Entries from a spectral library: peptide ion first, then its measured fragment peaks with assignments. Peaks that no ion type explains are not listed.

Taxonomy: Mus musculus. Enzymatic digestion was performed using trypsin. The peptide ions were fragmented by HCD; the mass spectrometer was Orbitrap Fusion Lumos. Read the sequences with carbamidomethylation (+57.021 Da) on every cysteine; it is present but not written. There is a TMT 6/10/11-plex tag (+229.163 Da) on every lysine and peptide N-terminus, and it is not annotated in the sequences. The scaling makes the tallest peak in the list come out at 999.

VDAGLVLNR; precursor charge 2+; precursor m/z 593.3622
175.119   457 [y1]
230.170   848 [intact tag]
272.136   148 [y2-NH3]
301.244   186 [a1]
329.239   124 [b1]
357.177   82 [internal-DAGL]
385.220   80 [y3-NH3]
444.266   422 [b2]
515.302   104 [b3]
572.324   490 [b4]
584.848   128 [p-NH3^2]
657.413   213 [a5]
671.420   103 [y6]
685.408   999 [b5]
742.457   903 [y7]
756.481   87 [a6]
784.477   720 [b6]
857.483   405 [y8]
897.560   151 [b7]
Assignment confidence: 99%